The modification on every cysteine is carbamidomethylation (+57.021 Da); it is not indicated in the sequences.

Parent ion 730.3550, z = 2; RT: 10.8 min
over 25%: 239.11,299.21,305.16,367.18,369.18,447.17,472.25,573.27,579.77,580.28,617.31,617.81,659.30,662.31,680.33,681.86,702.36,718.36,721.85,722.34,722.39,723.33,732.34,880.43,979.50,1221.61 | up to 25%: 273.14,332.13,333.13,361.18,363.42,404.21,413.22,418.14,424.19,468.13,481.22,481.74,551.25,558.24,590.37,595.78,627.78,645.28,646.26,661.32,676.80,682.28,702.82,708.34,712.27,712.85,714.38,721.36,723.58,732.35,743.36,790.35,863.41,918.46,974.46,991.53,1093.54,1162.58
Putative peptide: THQNVYNISNNR (fairly confident, 90%)
Chemical formula: C60H94N22O21
Precursor error: -0.6 ppm
Precursor neutral mass: 1458.695 Da
Interpreted peaks:
b2	239.11
b3	367.18
b4	481.22
y8-NH3(2+)	481.74
b5	580.28
precursor-H2O(2+)	721.36
precursor-NH3(2+)	721.85
b6	743.36
y7-NH3	863.41
y7	880.43
y8	979.50
y9	1093.54
y10	1221.61

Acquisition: Material from Adineta vaga was analysed. Protein cleavage by trypsin. Instrument = timsTOF Pro.